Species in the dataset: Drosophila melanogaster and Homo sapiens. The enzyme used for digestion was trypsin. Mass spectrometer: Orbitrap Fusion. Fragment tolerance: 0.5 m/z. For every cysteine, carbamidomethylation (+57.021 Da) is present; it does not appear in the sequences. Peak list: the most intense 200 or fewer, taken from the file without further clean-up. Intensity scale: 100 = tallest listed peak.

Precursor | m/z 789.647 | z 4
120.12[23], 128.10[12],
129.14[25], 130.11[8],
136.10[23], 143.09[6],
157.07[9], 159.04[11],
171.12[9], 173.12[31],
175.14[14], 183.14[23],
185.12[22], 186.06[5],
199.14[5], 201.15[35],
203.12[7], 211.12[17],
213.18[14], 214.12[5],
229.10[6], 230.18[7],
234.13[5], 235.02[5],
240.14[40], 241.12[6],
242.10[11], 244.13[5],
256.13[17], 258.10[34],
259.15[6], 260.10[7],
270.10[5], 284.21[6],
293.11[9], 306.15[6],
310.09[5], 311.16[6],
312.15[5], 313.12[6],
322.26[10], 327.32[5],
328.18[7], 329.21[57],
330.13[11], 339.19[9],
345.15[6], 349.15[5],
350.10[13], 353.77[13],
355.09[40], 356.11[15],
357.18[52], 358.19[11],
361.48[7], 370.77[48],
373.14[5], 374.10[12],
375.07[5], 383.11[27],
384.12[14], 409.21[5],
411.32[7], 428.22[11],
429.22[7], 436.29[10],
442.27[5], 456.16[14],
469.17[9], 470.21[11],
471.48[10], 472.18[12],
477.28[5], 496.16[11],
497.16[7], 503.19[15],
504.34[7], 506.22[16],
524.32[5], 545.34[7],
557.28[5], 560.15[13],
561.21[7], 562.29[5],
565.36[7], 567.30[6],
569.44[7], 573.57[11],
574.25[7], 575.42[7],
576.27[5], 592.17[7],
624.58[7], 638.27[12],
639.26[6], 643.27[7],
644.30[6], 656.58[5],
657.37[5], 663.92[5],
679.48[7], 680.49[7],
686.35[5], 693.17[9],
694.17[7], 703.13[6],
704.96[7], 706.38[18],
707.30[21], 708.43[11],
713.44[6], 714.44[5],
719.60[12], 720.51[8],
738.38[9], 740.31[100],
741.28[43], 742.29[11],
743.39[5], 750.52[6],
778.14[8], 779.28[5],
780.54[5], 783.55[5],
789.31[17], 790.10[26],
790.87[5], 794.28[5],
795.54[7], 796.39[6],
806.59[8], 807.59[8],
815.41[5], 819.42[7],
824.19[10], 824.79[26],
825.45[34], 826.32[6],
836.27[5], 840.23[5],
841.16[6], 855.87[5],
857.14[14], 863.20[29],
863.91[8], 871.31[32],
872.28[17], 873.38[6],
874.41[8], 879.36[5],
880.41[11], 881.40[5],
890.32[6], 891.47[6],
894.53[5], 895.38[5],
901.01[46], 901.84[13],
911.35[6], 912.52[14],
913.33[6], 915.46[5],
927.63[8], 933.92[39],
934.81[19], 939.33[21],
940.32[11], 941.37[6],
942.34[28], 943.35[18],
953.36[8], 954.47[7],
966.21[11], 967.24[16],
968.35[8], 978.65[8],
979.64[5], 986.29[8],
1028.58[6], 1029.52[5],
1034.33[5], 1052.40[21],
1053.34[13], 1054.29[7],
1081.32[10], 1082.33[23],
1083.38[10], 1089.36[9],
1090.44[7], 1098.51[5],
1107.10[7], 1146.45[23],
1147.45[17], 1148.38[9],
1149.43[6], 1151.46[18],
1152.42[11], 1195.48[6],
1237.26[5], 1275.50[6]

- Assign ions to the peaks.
  * 175.14 = y1
* 306.15 = y2
* 506.22 = y4
* 643.27 = y5
* 322.26 = y5++
* 740.31 = y6
* 370.77 = y6++
* 871.31 = y7
* 436.29 = y7++
* 942.34 = y8
* 1089.36 = y9
* 1146.45 = y10
* 1275.50 = y11
* 638.27 = y11++
* 874.41 = y15++
* 978.65 = y17++
* 933.92 = y26+++
* 201.15 = b2
* 258.10 = b3
* 357.18 = b4
* 456.16 = b5
* 157.07 = y1-H2O
* 240.14 = b3-H2O
* 173.12 = a2
* 428.22 = a5
* 824.79 = y14++ or y23+++
* 901.01 = y25+++ or y16-H2O++
* 120.12 = immonium F
* 136.10 = immonium Y
* 358.19 = b4 13C
* 741.28 = y6 13C
* 872.28 = y7 13C
* 1090.44 = y9 13C
* 1147.45 = y10 13C

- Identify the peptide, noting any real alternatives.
  VTGVVLDSGDGVTHAVPIYEGFAMPHSIMR (99%)

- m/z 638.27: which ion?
  The peak at m/z 638.27 belongs to y11++, i.e. the last 11 residues (EGFAMPHSIMR), charge 2+.

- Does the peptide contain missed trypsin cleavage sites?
  Count: 0.

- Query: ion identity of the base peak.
  What appears at m/z 740.31 is y6, namely the last 6 residues (PHSIMR), charge 1+.